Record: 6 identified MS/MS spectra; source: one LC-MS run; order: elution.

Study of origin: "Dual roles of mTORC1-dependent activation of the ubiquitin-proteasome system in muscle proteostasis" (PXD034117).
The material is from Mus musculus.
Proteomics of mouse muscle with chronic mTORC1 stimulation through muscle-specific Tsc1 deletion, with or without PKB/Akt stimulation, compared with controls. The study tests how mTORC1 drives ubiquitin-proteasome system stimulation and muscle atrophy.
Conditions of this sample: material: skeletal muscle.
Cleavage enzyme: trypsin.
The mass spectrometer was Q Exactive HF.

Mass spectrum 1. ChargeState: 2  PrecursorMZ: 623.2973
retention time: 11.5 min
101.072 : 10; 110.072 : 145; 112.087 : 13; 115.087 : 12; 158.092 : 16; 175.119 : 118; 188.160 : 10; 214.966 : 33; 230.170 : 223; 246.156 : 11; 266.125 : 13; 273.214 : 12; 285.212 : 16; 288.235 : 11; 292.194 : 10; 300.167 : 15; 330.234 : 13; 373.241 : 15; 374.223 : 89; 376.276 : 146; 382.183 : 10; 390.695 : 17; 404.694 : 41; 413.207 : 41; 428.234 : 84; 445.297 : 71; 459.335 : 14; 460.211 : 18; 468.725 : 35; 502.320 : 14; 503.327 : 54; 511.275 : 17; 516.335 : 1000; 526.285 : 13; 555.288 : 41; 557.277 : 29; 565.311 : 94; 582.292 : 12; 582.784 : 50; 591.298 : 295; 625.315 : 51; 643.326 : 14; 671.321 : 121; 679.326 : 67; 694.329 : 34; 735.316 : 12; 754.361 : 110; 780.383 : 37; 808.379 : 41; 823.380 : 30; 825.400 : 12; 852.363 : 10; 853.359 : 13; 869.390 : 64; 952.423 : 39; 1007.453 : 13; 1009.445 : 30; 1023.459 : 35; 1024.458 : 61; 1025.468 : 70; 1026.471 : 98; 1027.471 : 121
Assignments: 101.072: Q immonium | 110.072: H immonium | 112.087: R-17 immonium | 158.092: y(1)-17 | 175.119: y(1) | 230.170: intact tag | 246.156: y(2) | 428.234: b(2)-64 | 511.275: y(4) | 557.277: b(3)-64 | 591.298: p-64(2+) | 625.315: y(5) | 671.321: b(4)-64 | 735.316: b(4) | 754.361: y(6) | 808.379: b(5)-64 | 852.363: y(7)-17 | 869.390: y(7)
ID: [TMT6plex]-M[Oxidation]DENHQAR
Estimated probability: 90%

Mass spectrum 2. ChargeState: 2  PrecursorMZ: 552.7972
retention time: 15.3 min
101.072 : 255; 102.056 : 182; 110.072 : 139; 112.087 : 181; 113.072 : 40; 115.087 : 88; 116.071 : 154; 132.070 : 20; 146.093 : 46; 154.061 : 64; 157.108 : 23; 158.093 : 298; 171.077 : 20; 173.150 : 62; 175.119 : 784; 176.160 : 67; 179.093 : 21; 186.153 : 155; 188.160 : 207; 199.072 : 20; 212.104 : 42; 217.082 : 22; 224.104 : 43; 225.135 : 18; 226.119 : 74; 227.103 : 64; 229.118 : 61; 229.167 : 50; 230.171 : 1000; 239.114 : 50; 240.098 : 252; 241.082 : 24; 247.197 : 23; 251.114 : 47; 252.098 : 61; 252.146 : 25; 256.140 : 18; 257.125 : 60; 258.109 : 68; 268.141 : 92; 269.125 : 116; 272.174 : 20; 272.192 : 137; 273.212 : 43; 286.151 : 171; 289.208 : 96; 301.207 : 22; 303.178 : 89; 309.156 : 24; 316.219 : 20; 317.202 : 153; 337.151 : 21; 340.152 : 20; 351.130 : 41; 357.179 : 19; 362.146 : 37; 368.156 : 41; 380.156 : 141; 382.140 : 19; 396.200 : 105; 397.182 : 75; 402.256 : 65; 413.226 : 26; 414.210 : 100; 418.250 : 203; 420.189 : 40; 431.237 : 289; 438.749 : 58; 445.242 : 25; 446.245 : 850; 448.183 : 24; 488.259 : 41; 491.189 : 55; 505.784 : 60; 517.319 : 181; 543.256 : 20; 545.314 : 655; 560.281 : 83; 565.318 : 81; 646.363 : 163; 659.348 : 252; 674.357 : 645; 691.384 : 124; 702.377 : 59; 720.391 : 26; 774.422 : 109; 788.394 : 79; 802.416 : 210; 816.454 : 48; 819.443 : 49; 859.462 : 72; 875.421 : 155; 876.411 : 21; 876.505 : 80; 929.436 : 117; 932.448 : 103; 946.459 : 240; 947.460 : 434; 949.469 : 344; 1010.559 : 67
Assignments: 101.072: Q immonium | 102.056: E immonium | 112.087: R-17 immonium | 157.108: y(1)-18 | 158.093: y(1)-17 | 175.119: y(1) | 229.118: int. EV | 230.171: intact tag | 240.098: int. EQ-18 | 257.125: int. QQ | 258.109: int. EQ | 286.151: y(2)-17 | 289.208: a(1) | 303.178: y(2) | 317.202: b(1) | 357.179: int. VEQ | 413.226: y(3)-18 | 414.210: y(3)-17 | 418.250: a(2) | 431.237: y(3) | 446.245: b(2) | 517.319: a(3) | 543.256: y(4)-17 | 545.314: b(3) | 560.281: y(4) | 646.363: a(4) | 659.348: y(5) | 674.357: b(4) | 774.422: a(5) | 788.394: y(6) | 802.416: b(5)
ID: [TMT6plex]-SEVEQQR
Estimated probability: 99%

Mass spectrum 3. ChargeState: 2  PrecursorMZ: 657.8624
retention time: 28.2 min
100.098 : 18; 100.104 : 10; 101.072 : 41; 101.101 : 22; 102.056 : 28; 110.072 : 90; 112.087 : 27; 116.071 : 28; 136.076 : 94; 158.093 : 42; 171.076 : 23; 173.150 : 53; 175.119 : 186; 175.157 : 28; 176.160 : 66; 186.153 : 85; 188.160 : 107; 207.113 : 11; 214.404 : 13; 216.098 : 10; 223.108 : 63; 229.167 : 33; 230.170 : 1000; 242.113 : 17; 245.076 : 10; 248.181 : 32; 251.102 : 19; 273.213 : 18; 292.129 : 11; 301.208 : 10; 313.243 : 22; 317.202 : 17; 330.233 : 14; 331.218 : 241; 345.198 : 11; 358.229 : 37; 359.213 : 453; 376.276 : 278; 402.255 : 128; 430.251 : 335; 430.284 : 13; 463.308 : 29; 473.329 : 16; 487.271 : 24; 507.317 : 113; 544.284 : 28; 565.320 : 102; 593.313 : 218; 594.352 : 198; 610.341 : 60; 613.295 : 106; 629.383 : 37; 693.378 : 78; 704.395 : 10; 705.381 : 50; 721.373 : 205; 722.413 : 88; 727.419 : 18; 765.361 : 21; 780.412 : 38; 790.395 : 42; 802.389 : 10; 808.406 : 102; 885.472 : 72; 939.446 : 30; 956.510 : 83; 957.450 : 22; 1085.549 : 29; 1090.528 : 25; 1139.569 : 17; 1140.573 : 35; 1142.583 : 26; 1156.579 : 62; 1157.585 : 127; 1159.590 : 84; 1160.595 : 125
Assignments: 101.072: Q immonium | 102.056: E immonium | 136.076: Y immonium | 216.098: int. QS | 230.170: intact tag | 292.129: int. YQ | 331.218: a(1) | 359.213: b(1) | 376.276: y(1) | 402.255: a(2) | 430.251: b(2) | 507.317: y(2) | 565.320: a(3) | 593.313: b(3) | 594.352: y(3) | 693.378: a(4) | 704.395: y(4)-18 | 705.381: y(4)-17 | 721.373: b(4) | 722.413: y(4) | 780.412: a(5) | 790.395: b(5)-18 | 808.406: b(5) | 885.472: y(5) | 939.446: b(6) | 956.510: y(6)
ID: [TMT6plex]-EAYQSMK[TMT6plex]
Estimated probability: 99%

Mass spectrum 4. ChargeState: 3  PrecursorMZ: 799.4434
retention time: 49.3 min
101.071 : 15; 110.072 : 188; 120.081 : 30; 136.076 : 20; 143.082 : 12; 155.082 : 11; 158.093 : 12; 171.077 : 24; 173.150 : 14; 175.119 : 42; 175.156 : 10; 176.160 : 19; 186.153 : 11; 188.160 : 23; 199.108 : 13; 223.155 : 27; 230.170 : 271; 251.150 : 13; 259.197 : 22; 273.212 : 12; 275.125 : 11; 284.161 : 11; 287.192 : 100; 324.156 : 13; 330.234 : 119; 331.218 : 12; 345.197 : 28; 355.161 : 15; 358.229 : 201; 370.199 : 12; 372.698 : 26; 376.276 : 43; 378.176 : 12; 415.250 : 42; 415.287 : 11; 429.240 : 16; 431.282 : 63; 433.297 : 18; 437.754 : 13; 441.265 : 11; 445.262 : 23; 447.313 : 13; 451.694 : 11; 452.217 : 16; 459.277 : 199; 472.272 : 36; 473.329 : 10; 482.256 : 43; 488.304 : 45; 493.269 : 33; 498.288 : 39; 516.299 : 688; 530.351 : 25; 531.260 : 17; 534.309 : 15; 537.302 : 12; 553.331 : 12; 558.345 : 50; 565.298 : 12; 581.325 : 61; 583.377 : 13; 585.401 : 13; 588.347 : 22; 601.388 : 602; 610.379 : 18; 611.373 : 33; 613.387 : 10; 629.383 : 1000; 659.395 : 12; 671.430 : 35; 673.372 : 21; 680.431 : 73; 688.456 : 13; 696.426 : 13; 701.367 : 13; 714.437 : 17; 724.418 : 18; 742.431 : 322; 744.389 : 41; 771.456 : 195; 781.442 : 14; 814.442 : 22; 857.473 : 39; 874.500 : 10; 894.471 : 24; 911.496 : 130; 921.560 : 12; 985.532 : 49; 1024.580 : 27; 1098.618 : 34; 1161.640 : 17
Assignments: 101.071: Q immonium | 110.072: H immonium | 136.076: Y immonium | 158.093: y(1)-17 | 175.119: y(1) | 230.170: intact tag | 345.197: b(1) | 372.698: b(4)(2+) | 429.240: b(5)(2+) | 482.256: b(2) | 493.269: b(6)(2+) | 553.331: a(3) | 581.325: b(3) | 588.347: y(5) | 744.389: b(4) | 814.442: y(7) | 857.473: b(5) | 894.471: y(8)-17 | 911.496: y(8) | 985.532: b(6) | 1024.580: y(9) | 1098.618: b(7) | 1161.640: y(10)
ID: [TMT6plex]-DHVYLQLHHLPPEQLATR
Estimated probability: 99%

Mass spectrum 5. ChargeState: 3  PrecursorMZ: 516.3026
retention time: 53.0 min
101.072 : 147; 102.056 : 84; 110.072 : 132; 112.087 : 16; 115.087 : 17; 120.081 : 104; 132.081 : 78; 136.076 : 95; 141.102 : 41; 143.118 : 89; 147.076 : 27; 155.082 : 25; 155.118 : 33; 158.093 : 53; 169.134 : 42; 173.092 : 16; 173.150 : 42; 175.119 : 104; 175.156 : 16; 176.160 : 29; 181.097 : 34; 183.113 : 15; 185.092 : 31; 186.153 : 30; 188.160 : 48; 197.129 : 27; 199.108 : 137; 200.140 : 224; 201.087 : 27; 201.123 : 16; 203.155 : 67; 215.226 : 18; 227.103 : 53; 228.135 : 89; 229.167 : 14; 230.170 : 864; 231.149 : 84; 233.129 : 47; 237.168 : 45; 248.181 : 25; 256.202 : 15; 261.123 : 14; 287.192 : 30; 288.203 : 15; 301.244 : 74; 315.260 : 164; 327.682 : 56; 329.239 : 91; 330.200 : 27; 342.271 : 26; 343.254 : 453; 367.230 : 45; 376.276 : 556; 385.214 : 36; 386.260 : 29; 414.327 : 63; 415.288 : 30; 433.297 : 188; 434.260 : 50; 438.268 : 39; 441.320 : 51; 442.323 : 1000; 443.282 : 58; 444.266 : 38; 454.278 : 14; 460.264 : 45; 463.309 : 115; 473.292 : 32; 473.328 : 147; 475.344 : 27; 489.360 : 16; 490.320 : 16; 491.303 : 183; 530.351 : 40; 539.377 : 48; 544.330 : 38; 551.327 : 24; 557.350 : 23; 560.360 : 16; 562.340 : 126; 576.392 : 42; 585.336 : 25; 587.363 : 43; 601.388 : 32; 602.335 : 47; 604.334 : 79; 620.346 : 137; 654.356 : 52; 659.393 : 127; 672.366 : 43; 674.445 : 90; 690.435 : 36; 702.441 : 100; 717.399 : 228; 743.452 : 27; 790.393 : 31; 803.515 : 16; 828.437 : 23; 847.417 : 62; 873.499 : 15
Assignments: 101.072: Q immonium | 102.056: E immonium | 136.076: Y immonium | 230.170: intact tag | 315.260: a(1) | 343.254: b(1) | 376.276: y(1) | 414.327: a(2) | 442.323: b(2) | 473.292: y(2)-18 | 491.303: y(2) | 539.377: b(3) | 602.335: y(3)-18 | 620.346: y(3) | 674.445: a(4) | 702.441: b(4) | 717.399: y(4) | 828.437: y(5)-17
ID: [TMT6plex]-IVPYQPEDK[TMT6plex]
Estimated probability: 99%

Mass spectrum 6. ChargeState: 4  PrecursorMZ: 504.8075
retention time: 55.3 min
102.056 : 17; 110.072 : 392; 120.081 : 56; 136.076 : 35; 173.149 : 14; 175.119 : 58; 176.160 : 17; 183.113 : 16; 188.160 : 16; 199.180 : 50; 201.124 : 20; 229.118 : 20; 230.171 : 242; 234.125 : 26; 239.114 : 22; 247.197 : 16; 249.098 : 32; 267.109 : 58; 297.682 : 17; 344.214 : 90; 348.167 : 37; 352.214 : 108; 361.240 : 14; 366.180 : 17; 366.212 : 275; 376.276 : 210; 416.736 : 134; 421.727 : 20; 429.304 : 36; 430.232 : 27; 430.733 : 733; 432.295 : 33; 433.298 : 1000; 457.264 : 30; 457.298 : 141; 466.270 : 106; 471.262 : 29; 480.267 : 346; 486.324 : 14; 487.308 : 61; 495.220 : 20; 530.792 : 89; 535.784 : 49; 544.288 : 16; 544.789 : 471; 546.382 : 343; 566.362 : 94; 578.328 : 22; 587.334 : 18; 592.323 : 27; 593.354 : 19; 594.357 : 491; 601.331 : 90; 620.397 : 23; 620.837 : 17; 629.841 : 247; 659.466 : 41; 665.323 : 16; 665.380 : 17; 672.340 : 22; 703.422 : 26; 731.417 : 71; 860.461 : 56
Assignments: 102.056: E immonium | 110.072: H immonium | 201.124: int. EV-28 | 229.118: int. EV | 230.171: intact tag | 239.114: int. HE-28 | 249.098: int. HE-18 | 267.109: int. HE | 297.682: b(3)(2+) | 344.214: b(1) | 348.167: int. HEV-18 | 366.180: int. HEV | 366.212: b(4)(2+) | 376.276: y(1) | 421.727: b(5)-18(2+) | 429.304: a(2) | 430.733: b(5)(2+) | 433.298: y(2) | 457.298: b(2) | 471.262: b(6)-18(2+) | 480.267: b(6)(2+) | 495.220: int. HEVE | 535.784: b(7)-18(2+) | 544.789: b(7)(2+) | 546.382: y(3) | 566.362: a(3) | 592.323: b(8)-18(2+) | 594.357: b(3) | 601.331: b(8)(2+) | 620.837: b(9)-18(2+) | 629.841: b(9)(2+) | 659.466: y(4) | 703.422: y(11)-17(2+) | 731.417: b(4) | 860.461: b(5)
ID: [TMT6plex]-NLHHEVELGVLLGK[TMT6plex]
Estimated probability: 99%